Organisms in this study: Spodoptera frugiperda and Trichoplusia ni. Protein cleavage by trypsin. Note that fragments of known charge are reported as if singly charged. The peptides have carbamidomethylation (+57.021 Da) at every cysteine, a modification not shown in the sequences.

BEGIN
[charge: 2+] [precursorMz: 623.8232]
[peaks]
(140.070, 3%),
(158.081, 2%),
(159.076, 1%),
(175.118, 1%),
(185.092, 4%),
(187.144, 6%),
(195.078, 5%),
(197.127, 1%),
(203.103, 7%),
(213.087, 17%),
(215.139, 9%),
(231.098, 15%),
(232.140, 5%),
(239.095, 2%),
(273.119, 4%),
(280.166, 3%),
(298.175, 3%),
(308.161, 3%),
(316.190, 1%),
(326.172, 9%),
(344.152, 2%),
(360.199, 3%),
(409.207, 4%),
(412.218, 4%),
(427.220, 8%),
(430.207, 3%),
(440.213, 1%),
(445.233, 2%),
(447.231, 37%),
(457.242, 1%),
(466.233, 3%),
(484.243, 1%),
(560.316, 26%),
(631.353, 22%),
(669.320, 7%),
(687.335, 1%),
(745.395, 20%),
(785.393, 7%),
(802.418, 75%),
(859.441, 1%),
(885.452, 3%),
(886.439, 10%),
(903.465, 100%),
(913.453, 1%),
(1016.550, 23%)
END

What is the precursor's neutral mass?
Evaluating 2 × (m/z − 1.00728) gives 1245.632 Da.

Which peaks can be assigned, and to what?
  175.12 y1
  232.14 y2
  360.20 y3
  447.23 y4
  560.32 y5
  631.35 y6
  745.40 y7
  802.42 y8
  903.47 y9
  1016.55 y10
  231.10 b2
  445.23 b4
  687.34 b7
  430.21 y4-NH3
  785.39 y8-NH3
  885.45 y9-H2O
  886.44 y9-NH3
  213.09 b2-H2O
  326.17 b3-H2O
  427.22 b4-H2O
  484.24 b5-H2O
  669.32 b7-H2O
  203.10 a2
  316.19 a3
  159.08 int(TG)
  187.14 int(TI-CO)
  197.13 int(TI-H2O)
  215.14 int(TI)
  273.12 int(TGN)

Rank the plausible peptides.
ETITGNAISQGR, 99%